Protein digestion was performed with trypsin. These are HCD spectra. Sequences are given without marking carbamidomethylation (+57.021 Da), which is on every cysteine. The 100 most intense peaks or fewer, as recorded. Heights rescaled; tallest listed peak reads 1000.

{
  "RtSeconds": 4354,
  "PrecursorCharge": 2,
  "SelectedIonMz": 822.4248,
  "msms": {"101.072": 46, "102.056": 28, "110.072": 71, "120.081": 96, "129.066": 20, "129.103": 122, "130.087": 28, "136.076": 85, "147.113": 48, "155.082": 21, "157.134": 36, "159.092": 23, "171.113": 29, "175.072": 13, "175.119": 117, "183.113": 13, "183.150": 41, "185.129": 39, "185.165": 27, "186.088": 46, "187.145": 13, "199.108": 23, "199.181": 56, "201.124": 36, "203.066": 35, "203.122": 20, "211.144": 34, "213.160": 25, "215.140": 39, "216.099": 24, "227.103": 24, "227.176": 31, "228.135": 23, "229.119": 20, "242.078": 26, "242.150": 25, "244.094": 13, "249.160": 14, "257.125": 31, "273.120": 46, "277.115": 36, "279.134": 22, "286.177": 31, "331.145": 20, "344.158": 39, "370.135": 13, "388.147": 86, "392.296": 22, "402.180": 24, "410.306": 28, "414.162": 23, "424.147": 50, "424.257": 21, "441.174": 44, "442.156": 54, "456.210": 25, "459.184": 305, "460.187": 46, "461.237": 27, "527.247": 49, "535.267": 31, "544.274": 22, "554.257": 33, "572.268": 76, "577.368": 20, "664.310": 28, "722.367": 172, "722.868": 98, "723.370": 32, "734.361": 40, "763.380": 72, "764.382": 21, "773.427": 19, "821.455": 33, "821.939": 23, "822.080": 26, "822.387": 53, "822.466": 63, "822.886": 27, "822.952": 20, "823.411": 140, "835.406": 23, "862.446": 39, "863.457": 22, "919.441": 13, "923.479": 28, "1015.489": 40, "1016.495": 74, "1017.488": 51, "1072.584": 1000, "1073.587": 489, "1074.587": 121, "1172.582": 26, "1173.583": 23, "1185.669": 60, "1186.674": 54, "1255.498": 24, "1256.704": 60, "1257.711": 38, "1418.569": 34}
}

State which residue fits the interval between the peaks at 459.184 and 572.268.
That is a gap of 113.084, so it matches leucine or isoleucine (L/I) (residue mass 113.084).

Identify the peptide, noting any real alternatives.
1) DSGQAIPLVVESCIR (99%)

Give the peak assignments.
175.119 -> y1, 535.267 -> y4, 664.310 -> y5, 763.380 -> y6, 862.446 -> y7, 1072.584 -> y9, 1185.669 -> y10, 1256.704 -> y11, 203.066 -> b2, 388.147 -> b4, 459.184 -> b5, 572.268 -> b6, 242.078 -> b3-H2O, 370.135 -> b4-H2O, 441.174 -> b5-H2O, 442.156 -> b5-NH3, 554.257 -> b6-H2O, 175.072 -> a2, 544.274 -> a6, 157.134 -> int(AI-CO), 183.150 -> int(IP-CO), 185.129 -> int(AI), 185.165 -> int(LV-CO), 186.088 -> int(GQ), 201.124 -> int(VE-CO), 211.144 -> int(IP), 213.160 -> int(LV), 229.119 -> int(VE), 257.125 -> int(GQA), 273.120 -> int(SGQ), 344.158 -> int(SGQA), 101.072 -> imm Q, 102.056 -> imm E, 460.187 -> b5 iso1, 764.382 -> y6 iso1, 863.457 -> y7 iso1, 1073.587 -> y9 iso1, 1074.587 -> y9 iso2, 1186.674 -> y10 iso1, 1257.711 -> y11 iso1